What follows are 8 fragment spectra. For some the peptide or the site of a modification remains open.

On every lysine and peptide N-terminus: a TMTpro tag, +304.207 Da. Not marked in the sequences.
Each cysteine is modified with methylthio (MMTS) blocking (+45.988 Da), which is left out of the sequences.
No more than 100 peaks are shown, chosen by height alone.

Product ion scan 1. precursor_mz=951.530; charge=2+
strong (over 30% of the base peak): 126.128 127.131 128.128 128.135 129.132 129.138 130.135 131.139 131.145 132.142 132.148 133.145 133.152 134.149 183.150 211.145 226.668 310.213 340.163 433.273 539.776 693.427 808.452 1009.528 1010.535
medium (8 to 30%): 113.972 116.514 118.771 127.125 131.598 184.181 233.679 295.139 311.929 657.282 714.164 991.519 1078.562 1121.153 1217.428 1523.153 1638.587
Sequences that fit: {"QFIDSNPNQPLVIL": "75%", "anything else": "25%"}
Neutral mass: 1901.045 Da
Peaks accounted for: 433.273 b1, 693.427 b3, 808.452 b4, 1009.528 b6, 991.519 b6-18, 310.213 PLV internal, 340.163 PNQ internal, 126.128 reporter, 127.125 reporter, 127.131 reporter, 128.128 reporter, 128.135 reporter, 129.132 reporter, 129.138 reporter, 130.135 reporter, 131.139 reporter, 131.145 reporter, 132.142 reporter, 132.148 reporter, 133.145 reporter, 133.152 reporter, 134.149 reporter, 1010.535 b6+i

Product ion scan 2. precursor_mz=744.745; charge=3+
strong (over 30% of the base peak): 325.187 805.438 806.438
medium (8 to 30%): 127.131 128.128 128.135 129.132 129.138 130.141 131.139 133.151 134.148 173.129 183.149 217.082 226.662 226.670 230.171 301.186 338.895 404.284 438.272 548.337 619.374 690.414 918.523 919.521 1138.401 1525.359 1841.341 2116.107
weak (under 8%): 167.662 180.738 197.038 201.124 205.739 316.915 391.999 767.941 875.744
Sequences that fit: {"VGSAADIPINISETDLSLL": "90%"}
Species: Homo sapiens | Neutral mass: 2231.213 Da
Peaks accounted for: 404.284 b1, 548.337 b3, 619.374 b4, 690.414 b5, 805.438 b6, 918.523 b7, 173.129 IS-28 internal, 201.124 IS internal, 217.082 SE internal, 325.187 PIN internal, 438.272 IPIN internal, 127.131 reporter, 128.128 reporter, 128.135 reporter, 129.132 reporter, 129.138 reporter, 130.141 reporter, 131.139 reporter, 133.151 reporter, 134.148 reporter, 806.438 b6+i, 919.521 b7+i

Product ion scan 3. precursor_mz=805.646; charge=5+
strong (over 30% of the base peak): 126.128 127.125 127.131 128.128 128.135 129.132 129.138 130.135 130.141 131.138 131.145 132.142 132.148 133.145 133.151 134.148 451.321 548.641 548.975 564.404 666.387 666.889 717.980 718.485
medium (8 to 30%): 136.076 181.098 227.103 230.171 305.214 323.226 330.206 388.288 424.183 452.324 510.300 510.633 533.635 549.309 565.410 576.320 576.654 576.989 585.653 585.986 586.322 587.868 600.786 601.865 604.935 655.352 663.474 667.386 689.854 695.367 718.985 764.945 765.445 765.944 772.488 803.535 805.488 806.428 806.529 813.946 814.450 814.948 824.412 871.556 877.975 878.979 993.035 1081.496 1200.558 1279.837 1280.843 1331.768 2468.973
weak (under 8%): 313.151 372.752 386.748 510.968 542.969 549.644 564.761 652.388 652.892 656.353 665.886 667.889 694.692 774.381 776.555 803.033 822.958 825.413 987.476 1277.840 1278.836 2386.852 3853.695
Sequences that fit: {"TFPRPVTVEPM[+15.9949]DQLDDEEGLPEKLVIK": "90%"}
Species: Homo sapiens | Neutral mass: 4023.194 Da
Peaks accounted for: 451.321 y1, 564.404 y2, 663.474 y3, 776.555 y4, 604.935 y5(2+), 717.980 y7(2+), 803.033 y9(2+), 601.865 b8(2+), 1331.768 b9, 666.387 b9(2+), 772.488 LPEK internal, 871.556 PEKLV internal, 305.214 intact tag, 126.128 reporter, 127.125 reporter, 127.131 reporter, 128.128 reporter, 128.135 reporter, 129.132 reporter, 129.138 reporter, 130.135 reporter, 130.141 reporter, 131.138 reporter, 131.145 reporter, 132.142 reporter, 132.148 reporter, 133.145 reporter, 133.151 reporter, 134.148 reporter, 452.324 y1+i, 565.410 y2+i, 666.889 b9(2+)+i, 667.386 b9(2+)+2i, 667.889 b9(2+)+3i, 718.485 y7(2+)+i, 718.985 y7(2+)+2i, 803.535 y9(2+)+i

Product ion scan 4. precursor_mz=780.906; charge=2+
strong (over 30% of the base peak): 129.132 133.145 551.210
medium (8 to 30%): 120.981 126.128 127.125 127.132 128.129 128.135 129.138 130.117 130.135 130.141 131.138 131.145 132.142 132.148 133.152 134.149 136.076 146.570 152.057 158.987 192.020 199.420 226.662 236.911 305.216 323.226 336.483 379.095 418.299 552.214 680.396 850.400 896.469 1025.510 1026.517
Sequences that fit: {"IFDSEEILAGY": "75%", "anything else": "25%"}
Neutral mass: 1559.797 Da
Peaks accounted for: 418.299 b1, 680.396 b3, 896.469 b5, 1025.510 b6, 136.076 imm(Y), 305.216 intact tag, 126.128 reporter, 127.125 reporter, 127.132 reporter, 128.129 reporter, 128.135 reporter, 129.132 reporter, 129.138 reporter, 130.135 reporter, 130.141 reporter, 131.138 reporter, 131.145 reporter, 132.142 reporter, 132.148 reporter, 133.145 reporter, 133.152 reporter, 134.149 reporter, 1026.517 b6+i

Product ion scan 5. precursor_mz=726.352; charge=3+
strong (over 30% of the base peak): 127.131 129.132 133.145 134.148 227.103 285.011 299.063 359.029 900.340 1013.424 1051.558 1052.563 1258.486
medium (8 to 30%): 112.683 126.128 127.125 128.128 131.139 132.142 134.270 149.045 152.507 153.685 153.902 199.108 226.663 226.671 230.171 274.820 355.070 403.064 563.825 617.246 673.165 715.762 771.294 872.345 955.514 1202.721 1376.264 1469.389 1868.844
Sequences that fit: {"DSCDELIPEYLNFIR": "85%", "anything else": "15%"}
Species: Homo sapiens | Neutral mass: 2176.034 Da
Peaks accounted for: 1051.558 y8, 771.294 b4, 900.340 b5, 1013.424 b6, 872.345 a5, 126.128 reporter, 127.125 reporter, 127.131 reporter, 128.128 reporter, 129.132 reporter, 131.139 reporter, 132.142 reporter, 133.145 reporter, 134.148 reporter, 1052.563 y8+i

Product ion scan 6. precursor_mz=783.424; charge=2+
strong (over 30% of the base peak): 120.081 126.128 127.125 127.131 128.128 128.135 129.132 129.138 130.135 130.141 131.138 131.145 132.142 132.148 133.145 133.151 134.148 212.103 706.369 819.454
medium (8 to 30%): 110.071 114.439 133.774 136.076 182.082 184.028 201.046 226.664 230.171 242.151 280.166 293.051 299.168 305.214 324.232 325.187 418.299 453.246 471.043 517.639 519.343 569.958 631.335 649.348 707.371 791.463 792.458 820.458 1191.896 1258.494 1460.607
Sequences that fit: {"DGTAGIPNLQLY": "85%", "anything else": "15%"}
Species: Homo sapiens | Neutral mass: 1564.833 Da
Peaks accounted for: 182.082 y1, 649.348 b4, 706.369 b5, 819.454 b6, 631.335 b4-18, 791.463 a6, 242.151 AGI internal, 325.187 IPN internal, 453.246 PNLQ internal, 136.076 imm(Y), 305.214 intact tag, 126.128 reporter, 127.125 reporter, 127.131 reporter, 128.128 reporter, 128.135 reporter, 129.132 reporter, 129.138 reporter, 130.135 reporter, 130.141 reporter, 131.138 reporter, 131.145 reporter, 132.142 reporter, 132.148 reporter, 133.145 reporter, 133.151 reporter, 134.148 reporter, 707.371 b5+i, 820.458 b6+i

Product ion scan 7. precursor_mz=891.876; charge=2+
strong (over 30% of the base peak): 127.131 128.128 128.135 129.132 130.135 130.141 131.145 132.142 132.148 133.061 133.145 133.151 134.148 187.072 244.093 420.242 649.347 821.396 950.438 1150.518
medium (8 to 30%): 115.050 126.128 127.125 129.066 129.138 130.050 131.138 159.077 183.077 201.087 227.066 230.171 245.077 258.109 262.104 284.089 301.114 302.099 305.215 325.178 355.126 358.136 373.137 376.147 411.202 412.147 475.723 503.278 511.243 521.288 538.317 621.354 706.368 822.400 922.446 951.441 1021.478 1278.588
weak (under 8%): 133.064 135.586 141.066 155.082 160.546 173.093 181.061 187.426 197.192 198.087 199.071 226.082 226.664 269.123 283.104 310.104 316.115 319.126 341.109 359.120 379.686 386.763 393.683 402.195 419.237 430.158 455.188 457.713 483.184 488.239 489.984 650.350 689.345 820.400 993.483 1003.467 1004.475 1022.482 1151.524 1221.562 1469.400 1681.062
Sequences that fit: {"DTQGDEAEAGEGGEN": "99%"}
Species: Homo sapiens | Neutral mass: 1781.737 Da
Peaks accounted for: 262.104 y2, 319.126 y3, 376.147 y4, 420.242 b1, 521.288 b2, 649.347 b3, 706.368 b4, 821.396 b5, 950.438 b6, 1021.478 b7, 1150.518 b8, 1221.562 b9, 1278.588 b10, 115.050 y1-18, 244.093 y2-18, 245.077 y2-17, 301.114 y3-18, 302.099 y3-17, 358.136 y4-18, 359.120 y4-17, 503.278 b2-18, 689.345 b4-17, 1003.467 b7-18, 621.354 a3, 922.446 a6, 993.483 a7, 129.066 AG internal, 159.077 GE-28 internal, 173.093 EA-28 internal, 183.077 EA-18 internal, 187.072 GE internal, 201.087 EA internal, 258.109 EAG internal, 316.115 DEA internal, 373.137 GDEA internal, 430.158 QGDE internal, 305.215 intact tag, 126.128 reporter, 127.125 reporter, 127.131 reporter, 128.128 reporter, 128.135 reporter, 129.132 reporter, 129.138 reporter, 130.135 reporter, 130.141 reporter, 131.138 reporter, 131.145 reporter, 132.142 reporter, 132.148 reporter, 133.145 reporter, 133.151 reporter, 134.148 reporter, 650.350 b3+i, 822.400 b5+i, 951.441 b6+i, 1004.475 b7-18+i, 1022.482 b7+i, 1151.524 b8+i

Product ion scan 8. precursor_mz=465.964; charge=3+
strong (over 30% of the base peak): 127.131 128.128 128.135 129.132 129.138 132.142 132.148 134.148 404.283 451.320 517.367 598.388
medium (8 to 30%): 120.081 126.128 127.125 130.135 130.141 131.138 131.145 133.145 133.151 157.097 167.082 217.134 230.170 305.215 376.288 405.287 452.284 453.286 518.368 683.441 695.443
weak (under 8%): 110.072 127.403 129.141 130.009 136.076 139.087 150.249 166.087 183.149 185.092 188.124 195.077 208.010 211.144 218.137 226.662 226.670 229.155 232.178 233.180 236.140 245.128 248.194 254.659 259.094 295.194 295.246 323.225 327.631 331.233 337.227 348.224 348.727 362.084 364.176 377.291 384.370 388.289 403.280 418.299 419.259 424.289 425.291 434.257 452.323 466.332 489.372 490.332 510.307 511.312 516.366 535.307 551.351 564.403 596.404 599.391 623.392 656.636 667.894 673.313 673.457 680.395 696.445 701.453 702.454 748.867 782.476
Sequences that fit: {"VIPSPFK": "99%"}
Species: Homo sapiens | Neutral mass: 1394.870 Da
Peaks accounted for: 451.320 y1, 598.388 y2, 695.443 y3, 348.224 y3(2+), 782.476 y4, 404.283 b1, 517.367 b2, 701.453 b4, 596.404 b3-18, 683.441 b4-18, 376.288 a1, 489.372 a2, 673.457 a4, 157.097 PS-28 internal, 167.082 PS-18 internal, 183.149 IP-28 internal, 185.092 PS internal, 211.144 IP internal, 217.134 PF-28 internal, 245.128 PF internal, 120.081 imm(F), 305.215 intact tag, 126.128 reporter, 127.125 reporter, 127.131 reporter, 128.128 reporter, 128.135 reporter, 129.132 reporter, 129.138 reporter, 129.141 reporter, 130.135 reporter, 130.141 reporter, 131.138 reporter, 131.145 reporter, 132.142 reporter, 132.148 reporter, 133.145 reporter, 133.151 reporter, 134.148 reporter, 218.137 PF-28 internal+i, 348.727 y3(2+)+i, 377.291 a1+i, 405.287 b1+i, 452.323 y1+i, 518.368 b2+i, 599.391 y2+i, 696.445 y3+i, 702.454 b4+i

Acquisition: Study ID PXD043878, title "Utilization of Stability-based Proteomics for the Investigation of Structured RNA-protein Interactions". The biological source of the sample is Homo sapiens. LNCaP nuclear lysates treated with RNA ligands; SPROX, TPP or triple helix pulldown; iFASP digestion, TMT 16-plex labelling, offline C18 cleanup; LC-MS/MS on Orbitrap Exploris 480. Sample conditions: strain: LNCaP; material: nuclear lysate. The peptides come from proteins digested with trypsin. Acquisition: HCD on Orbitrap Exploris 480.